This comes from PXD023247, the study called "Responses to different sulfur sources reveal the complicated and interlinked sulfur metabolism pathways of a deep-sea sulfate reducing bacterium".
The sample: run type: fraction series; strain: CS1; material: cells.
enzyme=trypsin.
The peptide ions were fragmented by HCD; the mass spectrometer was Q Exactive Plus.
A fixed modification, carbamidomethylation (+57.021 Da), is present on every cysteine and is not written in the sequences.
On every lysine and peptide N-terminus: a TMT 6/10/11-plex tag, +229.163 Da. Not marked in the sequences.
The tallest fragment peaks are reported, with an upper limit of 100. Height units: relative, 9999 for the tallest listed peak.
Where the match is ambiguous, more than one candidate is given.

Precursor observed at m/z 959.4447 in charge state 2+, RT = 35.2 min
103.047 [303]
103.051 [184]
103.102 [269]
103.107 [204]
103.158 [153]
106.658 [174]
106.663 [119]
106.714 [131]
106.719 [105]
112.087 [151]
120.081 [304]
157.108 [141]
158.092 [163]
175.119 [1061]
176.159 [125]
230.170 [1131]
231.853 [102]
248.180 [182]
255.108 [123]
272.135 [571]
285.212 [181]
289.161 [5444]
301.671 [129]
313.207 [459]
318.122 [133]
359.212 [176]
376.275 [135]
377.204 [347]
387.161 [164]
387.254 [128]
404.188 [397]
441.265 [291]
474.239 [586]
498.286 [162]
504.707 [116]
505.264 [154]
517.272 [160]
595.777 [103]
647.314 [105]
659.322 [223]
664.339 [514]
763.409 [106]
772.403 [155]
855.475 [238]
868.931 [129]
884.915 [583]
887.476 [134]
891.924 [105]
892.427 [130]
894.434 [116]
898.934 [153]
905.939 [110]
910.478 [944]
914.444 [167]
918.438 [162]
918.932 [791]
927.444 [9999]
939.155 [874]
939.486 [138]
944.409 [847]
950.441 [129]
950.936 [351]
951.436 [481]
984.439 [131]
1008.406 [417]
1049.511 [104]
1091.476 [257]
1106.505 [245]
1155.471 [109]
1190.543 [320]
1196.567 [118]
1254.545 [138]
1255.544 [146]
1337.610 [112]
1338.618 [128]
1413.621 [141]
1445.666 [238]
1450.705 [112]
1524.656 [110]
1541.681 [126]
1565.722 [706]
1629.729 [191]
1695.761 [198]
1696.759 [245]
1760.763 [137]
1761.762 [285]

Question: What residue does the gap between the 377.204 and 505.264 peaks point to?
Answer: For a gap of 128.060, the match is glutamine (Q), with residue mass 128.059.

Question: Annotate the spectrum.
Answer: 175.119 [y1 +R], 289.161 [y2 +N], 404.188 [y3 +D], 517.272 [y4 +I], 664.339 [y5 +F], 763.409 [y6 +V], 910.478 [y7 +F], 1196.567 [y10 +GND], 1413.621 [y12 +GC], 1541.681 [y13 +Q], 377.204 [b1 +M[Oxidation]], 505.264 [b2 +Q], 1008.406 [b7], 1155.471 [b8 +F], 1254.545 [b9 +V], 1629.729 [b12 +FID], 157.108 [y1-H2O], 158.092 [y1-NH3], 272.135 [y2-NH3], 387.161 [y3-NH3], 647.314 [y5-NH3], 1524.656 [y13-NH3], 441.265 [b2-CH4SO], 498.286 [b3-CH4SO], 944.409 [b7-CH4SO], 1091.476 [b8-CH4SO], 1190.543 [b9-CH4SO], 1337.610 [b10-CH4SO], 1450.705 [b11-CH4SO], 1565.722 [b12-CH4SO], 927.444 [precursor-CH4SO++], 950.441 [precursor-H2O++], 950.936 [precursor-NH3++], 112.087 [Imm-R-NH3], 120.081 [Imm-F], 230.170 [tag ion], 951.436 [precursor-NH3++ isotope], 1255.544 [b9 isotope], 1338.618 [b10-CH4SO isotope]

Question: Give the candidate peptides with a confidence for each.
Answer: M[Oxidation]QGCGNDFVFIDNR - 0.99